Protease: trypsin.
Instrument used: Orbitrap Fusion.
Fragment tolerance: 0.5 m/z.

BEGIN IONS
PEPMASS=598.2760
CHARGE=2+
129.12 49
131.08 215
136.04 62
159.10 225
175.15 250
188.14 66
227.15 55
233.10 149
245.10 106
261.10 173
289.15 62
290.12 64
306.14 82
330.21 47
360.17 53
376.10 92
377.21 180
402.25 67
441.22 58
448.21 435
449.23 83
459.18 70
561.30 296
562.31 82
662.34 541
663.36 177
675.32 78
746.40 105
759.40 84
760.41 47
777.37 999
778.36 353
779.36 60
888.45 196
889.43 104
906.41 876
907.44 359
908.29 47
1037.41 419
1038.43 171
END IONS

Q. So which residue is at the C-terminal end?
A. R, arginine.

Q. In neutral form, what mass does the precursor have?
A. Applying (m/z − 1.00728) × 2 yields 1194.537 Da.

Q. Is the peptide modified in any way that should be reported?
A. No modifications to list.

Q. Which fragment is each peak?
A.
| m/z | ion |
|---|---|
| 175.15 | y1 |
| 306.14 | y2 |
| 377.21 | y3 |
| 448.21 | y4 |
| 561.30 | y5 |
| 662.34 | y6 |
| 777.37 | y7 |
| 906.41 | y8 |
| 1037.41 | y9 |
| 159.10 | b2 |
| 290.12 | b3 |
| 289.15 | y2-NH3 |
| 360.17 | y3-NH3 |
| 759.40 | y7-H2O |
| 888.45 | y8-H2O |
| 131.08 | a2 |
| 449.23 | y4+i |
| 562.31 | y5+i |
| 663.36 | y6+i |
| 778.36 | y7+i |
| 907.44 | y8+i |
| 1038.43 | y9+i |

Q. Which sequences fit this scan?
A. SAMEDTLAAMR
Assignment confidence: 99%
Could also be: none in contention

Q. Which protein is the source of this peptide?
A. Protein Thf1 (thf1, Q116P5), residues 204 to 214.

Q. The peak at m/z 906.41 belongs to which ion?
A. You are looking at y8 at m/z 906.41, which corresponds to the last 8 residues (EDTLAAMR), charge 1+.

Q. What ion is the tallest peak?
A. The peak at m/z 777.37 belongs to y7, i.e. the last 7 residues (DTLAAMR), charge 1+.

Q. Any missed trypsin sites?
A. None present.